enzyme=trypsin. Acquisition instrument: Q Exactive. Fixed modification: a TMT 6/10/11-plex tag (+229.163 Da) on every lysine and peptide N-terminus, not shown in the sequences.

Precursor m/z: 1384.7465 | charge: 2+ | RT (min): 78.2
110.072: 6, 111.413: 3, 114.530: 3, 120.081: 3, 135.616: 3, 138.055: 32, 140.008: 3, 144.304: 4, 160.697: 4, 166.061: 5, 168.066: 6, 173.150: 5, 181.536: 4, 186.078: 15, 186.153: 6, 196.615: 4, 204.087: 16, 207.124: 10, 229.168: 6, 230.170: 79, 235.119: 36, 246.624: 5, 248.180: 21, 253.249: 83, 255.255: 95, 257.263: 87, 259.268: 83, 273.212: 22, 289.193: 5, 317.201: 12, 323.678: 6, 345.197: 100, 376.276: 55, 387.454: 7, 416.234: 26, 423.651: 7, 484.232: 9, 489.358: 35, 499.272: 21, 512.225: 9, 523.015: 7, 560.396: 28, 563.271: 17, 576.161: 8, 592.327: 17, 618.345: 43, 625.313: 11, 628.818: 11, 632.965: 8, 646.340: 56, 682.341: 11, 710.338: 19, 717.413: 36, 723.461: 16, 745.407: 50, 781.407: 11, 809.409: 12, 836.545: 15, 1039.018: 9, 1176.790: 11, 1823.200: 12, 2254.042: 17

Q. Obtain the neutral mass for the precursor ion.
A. The value is 2767.478 Da, the product of (m/z − 1.00728) and 2.

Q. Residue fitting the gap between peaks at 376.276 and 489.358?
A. The residue matching the gap of 113.082 is leucine or isoleucine (L/I), residue mass 113.084.

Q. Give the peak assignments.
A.
345.197	b1
230.170	whole tag
646.340	b4-CH4SO
376.276	y1
745.407	b5-CH4SO
489.358	y2
560.396	y3
416.234	b2
499.272	b3-CH4SO
710.338	b4
563.271	b3
723.461	y4
836.545	y5
317.201	a1
809.409	b5
625.313	internal-PHYNL
682.341	a4
781.407	a5
512.225	internal-PHYN
110.072	Imm-H
120.081	Imm-F

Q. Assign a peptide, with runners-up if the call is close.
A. N[Deamidated]AM[Oxidation]FVPHYNLNANSIIYALK
Estimated confidence: 0.99
Not ruled out: none found

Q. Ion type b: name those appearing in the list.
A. b1, b2, b3, b4 and b5.

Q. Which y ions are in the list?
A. y1, y2, y3, y4 and y5.